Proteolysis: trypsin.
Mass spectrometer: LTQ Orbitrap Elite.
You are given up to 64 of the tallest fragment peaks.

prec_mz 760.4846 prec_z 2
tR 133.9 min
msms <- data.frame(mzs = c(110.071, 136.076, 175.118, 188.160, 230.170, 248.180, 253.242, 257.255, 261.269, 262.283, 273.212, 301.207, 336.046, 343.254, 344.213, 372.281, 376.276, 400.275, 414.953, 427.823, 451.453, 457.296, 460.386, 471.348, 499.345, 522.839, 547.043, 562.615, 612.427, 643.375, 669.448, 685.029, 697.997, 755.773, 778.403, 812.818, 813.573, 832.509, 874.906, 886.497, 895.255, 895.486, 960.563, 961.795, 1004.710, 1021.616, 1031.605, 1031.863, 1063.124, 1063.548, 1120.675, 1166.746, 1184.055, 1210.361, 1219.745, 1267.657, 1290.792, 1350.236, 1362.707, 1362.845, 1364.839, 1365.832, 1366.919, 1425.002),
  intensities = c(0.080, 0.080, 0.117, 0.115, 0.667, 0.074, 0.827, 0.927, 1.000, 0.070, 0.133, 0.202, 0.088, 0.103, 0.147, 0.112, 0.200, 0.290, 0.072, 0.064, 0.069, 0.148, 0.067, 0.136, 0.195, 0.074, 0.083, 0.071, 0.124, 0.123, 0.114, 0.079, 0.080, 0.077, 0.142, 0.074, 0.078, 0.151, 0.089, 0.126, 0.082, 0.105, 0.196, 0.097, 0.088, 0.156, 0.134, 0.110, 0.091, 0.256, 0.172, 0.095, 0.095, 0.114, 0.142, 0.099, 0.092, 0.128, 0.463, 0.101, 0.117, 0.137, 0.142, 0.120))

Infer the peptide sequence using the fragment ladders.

A precursor at m/z 760.4846 with charge 2+ means a neutral mass of 1518.955 Da.

From a start of water plus a proton (19.018), the y ions read from the C-terminal end:
y1 376.276: +357.258 = K(+229.16)
y(n) 1021.616: +645.340 = an unassigned stretch
y(n) 1120.675: +99.059 = V
y(n) 1219.745: +99.070 = V
Final y -> MH+: 300.22 = A with the terminal +229.16

b series, read from the N-terminus, beginning at a proton (1.007):
b1 301.207: +300.200 = A with the terminal +229.16
b2 400.275: +99.068 = V
b3 499.345: +99.070 = V
b4 612.427: +113.082 = L/I
b5 669.448: +57.021 = G
b6 832.509: +163.061 = Y
b7 960.563: +128.054 = Q
b8 1031.605: +71.042 = A
MH+ less water exceeds the last b ion by 470.35, corresponding to possibly K(+229.16) + L/I

Between the cleavages of b 1031.605 and y 376.276, by the precursor mass: 113.09 = L/I

This spectrum was matched to (+229.16)-AVVLGYQAIK(+229.16), which has a computed mass of 1518.954 Da. The mass differences alone cannot distinguish L from I.

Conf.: very high, 99%
Identified fragments: immonium Y = 136.076, whole tag = 230.170, a1+ = 273.212, b1+ = 301.207, a2+ = 372.281, y1+ = 376.276, b2+ = 400.275, a3+ = 471.348, b3+ = 499.345, b4+ = 612.427, b5+ = 669.448, b6+ = 832.509, b7+ = 960.563, y7+ = 1021.616, b8+ = 1031.605, y8+ = 1120.675, y9+ = 1219.745